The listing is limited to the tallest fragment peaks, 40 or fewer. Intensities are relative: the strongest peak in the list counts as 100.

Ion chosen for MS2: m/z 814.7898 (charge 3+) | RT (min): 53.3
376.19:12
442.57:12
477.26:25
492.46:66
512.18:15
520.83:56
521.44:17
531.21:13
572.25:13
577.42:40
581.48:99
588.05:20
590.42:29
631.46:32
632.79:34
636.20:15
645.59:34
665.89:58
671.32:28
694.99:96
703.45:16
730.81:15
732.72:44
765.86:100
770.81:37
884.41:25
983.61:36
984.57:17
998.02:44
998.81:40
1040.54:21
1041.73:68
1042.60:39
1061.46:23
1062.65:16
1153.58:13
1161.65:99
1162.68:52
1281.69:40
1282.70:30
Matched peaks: 376.19 y1, 477.26 y2, 520.83 b9^2, 577.42 b10^2, 581.48 y8^2, 590.42 y3, 645.59 y9^2, 671.32 b5, 703.45 y4, 730.81 y11^2, 884.41 b7, 983.61 b17^2 or b8, 1040.54 b9, 1153.58 b10, 1161.65 y8, 1162.68 y8 13C, 1281.69 b11, 1282.70 b11 13C
Proposed peptide: (+229.16)-ANGAQVNVGLQPSNC(+57.02)IITK(+229.16) (99%)
Modified residues: a TMT 6/10/11-plex tag on the N-terminus, carbamidomethylation on C15 and a TMT 6/10/11-plex tag on K19; Chemical formula: C99[13C]8H182N28[15N]2O32S; Precursor error: +0.4 ppm; Cleavages seen: 10 of 18; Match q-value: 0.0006; Protein: 50S ribosomal protein L24, chloroplastic (PECAL_6P09870, A0A8J2T2F1); Protein's organism: Pelagomonas calceolata; Observed mass: 2441.348 Da; Order not fixed by the main ion series: A1-Q5, V6-N7, P12-C15

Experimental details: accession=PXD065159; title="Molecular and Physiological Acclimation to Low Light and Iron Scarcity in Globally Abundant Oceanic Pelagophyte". The sample is from Pelagomonas calceolata. Conditions of this sample: strain: CCMP1756; material: cells; medium: Aquil synthetic seawater; mixed conditions: iron replete, deplete and resupply at high and low light, day and night, plus pooled reference; fraction: 4. The sample was digested using trypsin. The instrument in this experiment was LTQ Orbitrap Velos; ions were fragmented by CID. Fragment m/z values are accurate only to about 0.5.